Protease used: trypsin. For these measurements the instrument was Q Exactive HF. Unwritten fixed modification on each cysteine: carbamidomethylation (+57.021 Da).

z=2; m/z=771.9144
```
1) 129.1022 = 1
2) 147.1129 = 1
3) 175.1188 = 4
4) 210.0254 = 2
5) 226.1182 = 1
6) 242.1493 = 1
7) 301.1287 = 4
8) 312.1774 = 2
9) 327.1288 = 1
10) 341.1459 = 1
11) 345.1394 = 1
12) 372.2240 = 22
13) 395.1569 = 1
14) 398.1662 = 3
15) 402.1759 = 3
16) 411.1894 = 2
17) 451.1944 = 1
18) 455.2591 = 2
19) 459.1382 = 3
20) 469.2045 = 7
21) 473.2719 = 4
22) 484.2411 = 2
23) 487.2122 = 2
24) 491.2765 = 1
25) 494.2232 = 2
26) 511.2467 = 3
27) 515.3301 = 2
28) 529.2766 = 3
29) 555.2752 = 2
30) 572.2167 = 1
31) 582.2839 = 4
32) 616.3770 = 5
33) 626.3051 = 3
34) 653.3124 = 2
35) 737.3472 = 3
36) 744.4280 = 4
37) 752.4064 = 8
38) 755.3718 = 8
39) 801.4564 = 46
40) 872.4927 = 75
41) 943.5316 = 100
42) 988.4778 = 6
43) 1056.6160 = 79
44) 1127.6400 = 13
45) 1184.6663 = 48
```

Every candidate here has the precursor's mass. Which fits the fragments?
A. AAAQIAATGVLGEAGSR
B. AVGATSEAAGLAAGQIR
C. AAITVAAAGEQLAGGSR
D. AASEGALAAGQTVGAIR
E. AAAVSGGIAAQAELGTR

Result: D, AASEGALAAGQTVGAIR.

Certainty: 99%
Fragment annotation: 175.1188 -> y(1), 242.1493 -> int GAL, 341.1459 -> b(4)-H2O, 345.1394 -> int ASEG, 398.1662 -> b(5)-H2O, 469.2045 -> b(6)-H2O, 487.2122 -> b(6), 515.3301 -> y(5), 582.2839 -> b(7)-H2O, 616.3770 -> y(6), 744.4280 -> y(7), 801.4564 -> y(8), 872.4927 -> y(9), 943.5316 -> y(10), 1056.6160 -> y(11), 1127.6400 -> y(12), 1184.6663 -> y(13)